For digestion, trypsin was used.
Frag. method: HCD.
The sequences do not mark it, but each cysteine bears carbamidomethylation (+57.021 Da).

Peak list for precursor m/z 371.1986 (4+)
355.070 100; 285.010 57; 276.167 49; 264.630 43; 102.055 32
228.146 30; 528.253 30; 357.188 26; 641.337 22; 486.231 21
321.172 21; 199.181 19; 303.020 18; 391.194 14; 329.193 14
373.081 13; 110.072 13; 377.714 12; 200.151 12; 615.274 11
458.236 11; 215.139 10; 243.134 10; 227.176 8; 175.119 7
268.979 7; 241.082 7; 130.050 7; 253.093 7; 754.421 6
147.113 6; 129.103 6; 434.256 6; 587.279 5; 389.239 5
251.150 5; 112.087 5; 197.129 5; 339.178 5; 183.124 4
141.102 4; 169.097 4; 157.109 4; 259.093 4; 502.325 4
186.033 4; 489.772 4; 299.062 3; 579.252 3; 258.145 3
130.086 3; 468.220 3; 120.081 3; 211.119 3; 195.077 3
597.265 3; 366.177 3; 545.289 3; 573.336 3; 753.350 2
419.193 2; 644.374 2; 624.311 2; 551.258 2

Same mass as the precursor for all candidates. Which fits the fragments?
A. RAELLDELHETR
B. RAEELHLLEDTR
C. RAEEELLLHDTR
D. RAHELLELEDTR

C

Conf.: very strong
Matched peaks: immonium E at 102.055; immonium H at 110.072; immonium R-NH3 at 112.087; y1-H2O at 157.109; y1 at 175.119; int LL-CO at 199.181; a2 at 200.151; b2-NH3 at 211.119; int EL-CO at 215.139; int LL at 227.176; b2 at 228.146; int EE-H2O at 241.082; int EL at 243.134; int LH at 251.150; int HD at 253.093; int EE at 259.093; y4 2+ at 264.630; y2 at 276.167; y5 2+ at 321.172; a3 at 329.193; b3-H2O at 339.178; b3 at 357.188; int LHD at 366.177; y6 2+ at 377.714; y3 at 391.194; y7 2+ at 434.256; a4 at 458.236; b4-H2O at 468.220; b4 at 486.231; y8-H2O 2+ at 489.772; y4 at 528.253; a5 at 587.279; b5-H2O at 597.265; b5 at 615.274; y5-NH3 at 624.311; y5 at 641.337; y6 at 754.421